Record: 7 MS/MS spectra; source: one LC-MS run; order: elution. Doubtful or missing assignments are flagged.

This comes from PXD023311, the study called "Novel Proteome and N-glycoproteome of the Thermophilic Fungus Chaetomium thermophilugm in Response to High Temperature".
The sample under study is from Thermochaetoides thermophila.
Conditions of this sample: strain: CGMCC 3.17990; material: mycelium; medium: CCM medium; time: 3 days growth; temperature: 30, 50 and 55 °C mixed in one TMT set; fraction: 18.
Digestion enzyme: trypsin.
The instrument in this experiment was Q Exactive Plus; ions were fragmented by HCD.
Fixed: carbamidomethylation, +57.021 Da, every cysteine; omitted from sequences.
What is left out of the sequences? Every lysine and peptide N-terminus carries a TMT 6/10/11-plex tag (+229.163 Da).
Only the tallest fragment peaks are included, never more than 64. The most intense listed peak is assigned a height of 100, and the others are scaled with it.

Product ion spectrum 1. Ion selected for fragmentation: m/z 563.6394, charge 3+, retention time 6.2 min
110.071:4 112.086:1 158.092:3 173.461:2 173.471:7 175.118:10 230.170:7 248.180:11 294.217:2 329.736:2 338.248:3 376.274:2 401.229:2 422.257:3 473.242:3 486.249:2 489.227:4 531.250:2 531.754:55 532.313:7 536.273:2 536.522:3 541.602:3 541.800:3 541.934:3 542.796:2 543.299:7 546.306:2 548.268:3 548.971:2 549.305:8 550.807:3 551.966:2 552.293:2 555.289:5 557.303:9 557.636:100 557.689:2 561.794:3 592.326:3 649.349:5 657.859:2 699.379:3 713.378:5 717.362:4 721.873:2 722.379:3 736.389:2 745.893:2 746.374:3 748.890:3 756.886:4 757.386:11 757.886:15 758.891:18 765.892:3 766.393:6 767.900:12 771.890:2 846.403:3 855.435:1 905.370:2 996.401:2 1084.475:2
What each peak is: -
What it could be: unknown

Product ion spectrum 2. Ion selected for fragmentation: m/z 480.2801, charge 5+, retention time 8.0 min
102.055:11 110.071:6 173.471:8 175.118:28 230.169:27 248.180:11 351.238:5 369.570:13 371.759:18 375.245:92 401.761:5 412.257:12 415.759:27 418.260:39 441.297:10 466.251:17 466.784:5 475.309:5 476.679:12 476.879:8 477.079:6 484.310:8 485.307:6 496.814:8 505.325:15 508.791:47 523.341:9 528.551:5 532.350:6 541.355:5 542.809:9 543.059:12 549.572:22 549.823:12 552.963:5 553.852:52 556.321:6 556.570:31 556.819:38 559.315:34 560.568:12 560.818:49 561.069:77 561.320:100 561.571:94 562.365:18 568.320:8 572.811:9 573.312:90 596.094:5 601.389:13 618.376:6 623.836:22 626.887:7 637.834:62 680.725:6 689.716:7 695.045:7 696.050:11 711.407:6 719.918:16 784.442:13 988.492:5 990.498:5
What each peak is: 375.245 is y7 3+, 573.312 is b7 2+, 637.834 is b8 2+, 553.852 is y7-NH3 2+, 508.791 is b6 2+, 418.260 is y8 3+, 175.118 is y1, 230.169 is whole tag, 415.759 is b4 2+, 371.759 is y4 2+, 562.365 is y7 2+, 719.918 is y10 2+, 505.325 is y6-NH3 2+, 784.442 is y11 2+, 476.679 is p-H2O 5+, 102.055 is Imm-E, 441.297 is y5-NH3 2+, 476.879 is p-NH3 5+, 626.887 is y8 2+, 477.079 is p-NH3 5+ iso1, 618.376 is y8-NH3 2+, 711.407 is y10-NH3 2+, 351.238 is b3 2+
What it could be:
  GKGEEGEEPQRPLKR 0.85
Modifications: only the fixed ones | Backbone bonds with an ion: 8 of 14

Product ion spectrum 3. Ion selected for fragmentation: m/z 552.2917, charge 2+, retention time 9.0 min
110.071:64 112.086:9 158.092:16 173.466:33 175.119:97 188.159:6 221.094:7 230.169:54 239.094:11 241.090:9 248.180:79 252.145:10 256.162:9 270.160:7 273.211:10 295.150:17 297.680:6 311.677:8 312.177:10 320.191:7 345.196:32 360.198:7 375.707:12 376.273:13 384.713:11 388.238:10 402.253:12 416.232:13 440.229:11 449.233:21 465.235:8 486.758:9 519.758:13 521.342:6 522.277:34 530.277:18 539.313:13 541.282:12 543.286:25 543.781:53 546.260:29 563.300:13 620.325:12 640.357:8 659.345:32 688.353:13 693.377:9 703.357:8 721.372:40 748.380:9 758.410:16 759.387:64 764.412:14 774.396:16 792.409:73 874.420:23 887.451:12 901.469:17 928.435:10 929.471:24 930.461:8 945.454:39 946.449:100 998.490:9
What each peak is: -
What it could be: no peptide assigned

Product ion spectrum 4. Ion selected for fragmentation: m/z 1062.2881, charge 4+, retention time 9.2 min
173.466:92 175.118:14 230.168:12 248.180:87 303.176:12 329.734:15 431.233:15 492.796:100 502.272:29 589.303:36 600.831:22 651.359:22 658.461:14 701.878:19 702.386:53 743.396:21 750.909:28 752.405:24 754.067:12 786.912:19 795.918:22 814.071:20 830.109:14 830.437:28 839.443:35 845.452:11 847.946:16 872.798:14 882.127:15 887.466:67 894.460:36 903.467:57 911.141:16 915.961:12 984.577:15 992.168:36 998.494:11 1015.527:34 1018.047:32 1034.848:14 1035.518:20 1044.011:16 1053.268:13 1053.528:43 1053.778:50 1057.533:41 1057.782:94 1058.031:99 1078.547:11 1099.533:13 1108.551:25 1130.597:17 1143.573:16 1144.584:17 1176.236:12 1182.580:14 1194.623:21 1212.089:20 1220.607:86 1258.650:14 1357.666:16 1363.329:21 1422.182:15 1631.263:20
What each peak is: -
What it could be: no reliable match

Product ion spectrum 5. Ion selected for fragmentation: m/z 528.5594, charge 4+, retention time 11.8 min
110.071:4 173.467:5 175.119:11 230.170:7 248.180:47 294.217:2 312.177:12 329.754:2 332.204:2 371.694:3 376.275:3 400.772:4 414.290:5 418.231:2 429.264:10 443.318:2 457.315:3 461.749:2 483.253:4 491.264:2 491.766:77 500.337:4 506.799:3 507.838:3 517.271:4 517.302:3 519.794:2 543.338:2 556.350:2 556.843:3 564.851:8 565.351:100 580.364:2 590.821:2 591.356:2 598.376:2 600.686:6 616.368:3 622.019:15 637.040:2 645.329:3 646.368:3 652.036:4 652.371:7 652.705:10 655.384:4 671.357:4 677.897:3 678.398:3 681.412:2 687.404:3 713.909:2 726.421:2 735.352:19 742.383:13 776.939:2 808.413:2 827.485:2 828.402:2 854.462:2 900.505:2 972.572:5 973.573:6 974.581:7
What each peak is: -
What it could be: no peptide assigned

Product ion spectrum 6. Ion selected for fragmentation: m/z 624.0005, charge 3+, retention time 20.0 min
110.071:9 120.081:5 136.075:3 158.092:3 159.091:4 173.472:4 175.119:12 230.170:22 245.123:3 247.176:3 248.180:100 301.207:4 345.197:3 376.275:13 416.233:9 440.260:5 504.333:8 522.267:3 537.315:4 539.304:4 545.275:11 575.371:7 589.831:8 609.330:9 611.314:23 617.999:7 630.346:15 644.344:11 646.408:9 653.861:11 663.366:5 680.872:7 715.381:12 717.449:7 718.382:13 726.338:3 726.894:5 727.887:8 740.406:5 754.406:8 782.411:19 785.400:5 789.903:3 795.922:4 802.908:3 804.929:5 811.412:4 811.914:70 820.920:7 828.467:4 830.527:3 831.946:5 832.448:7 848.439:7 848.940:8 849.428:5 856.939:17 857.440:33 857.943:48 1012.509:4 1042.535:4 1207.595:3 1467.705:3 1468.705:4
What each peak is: -
What it could be: unassigned

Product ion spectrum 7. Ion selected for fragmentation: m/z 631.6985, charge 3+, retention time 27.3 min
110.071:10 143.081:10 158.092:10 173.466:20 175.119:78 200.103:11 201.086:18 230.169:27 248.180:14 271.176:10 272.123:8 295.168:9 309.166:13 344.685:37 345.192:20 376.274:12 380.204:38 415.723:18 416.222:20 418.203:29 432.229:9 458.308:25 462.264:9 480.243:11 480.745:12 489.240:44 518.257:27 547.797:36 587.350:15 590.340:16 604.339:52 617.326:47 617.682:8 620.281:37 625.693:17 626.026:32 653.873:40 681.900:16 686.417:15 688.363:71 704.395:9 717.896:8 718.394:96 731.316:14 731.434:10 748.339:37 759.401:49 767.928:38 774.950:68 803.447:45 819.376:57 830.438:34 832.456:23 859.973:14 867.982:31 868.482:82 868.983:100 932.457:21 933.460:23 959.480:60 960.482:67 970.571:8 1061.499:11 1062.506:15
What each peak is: -
What it could be: unknown
Seems to contain ions of: GCAVAAAELAQMAGADR (3+, m/z 630.98): 175.119 is y1, 418.203 is y4, 489.240 is y5, 518.257 is b3, 617.326 is b4, 620.281 is y6, 688.363 is b5, 748.339 is y7, 759.401 is b6, 819.376 is y8, 830.438 is b7, 932.457 is y9, 959.480 is b8, 1061.499 is y10